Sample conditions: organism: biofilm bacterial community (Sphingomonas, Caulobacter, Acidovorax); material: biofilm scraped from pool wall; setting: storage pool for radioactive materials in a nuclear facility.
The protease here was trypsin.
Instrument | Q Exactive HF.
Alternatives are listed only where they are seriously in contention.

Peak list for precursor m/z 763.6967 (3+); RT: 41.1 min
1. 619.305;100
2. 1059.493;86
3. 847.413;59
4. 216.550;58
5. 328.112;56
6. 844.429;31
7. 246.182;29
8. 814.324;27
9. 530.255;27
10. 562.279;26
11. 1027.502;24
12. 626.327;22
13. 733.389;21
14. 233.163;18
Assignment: VIFHEFAGGSANPDDIGGSGDVK
Confidence in the match: strong, 90%
Monoisotopic mass: 2288.0709 Da
Error: -1.2 ppm
Intensity explained: 79%
Neutral mass: 2288.068 Da
Peak annotations: 619.305 (y7) | 1059.493 (y11) | 847.413 (y9) | 328.112 (internal PDD) | 844.429 (b7) | 246.182 (y2) | 530.255 (y11++) | 562.279 (y6) | 1027.502 (b10-H2O) | 626.327 (b5)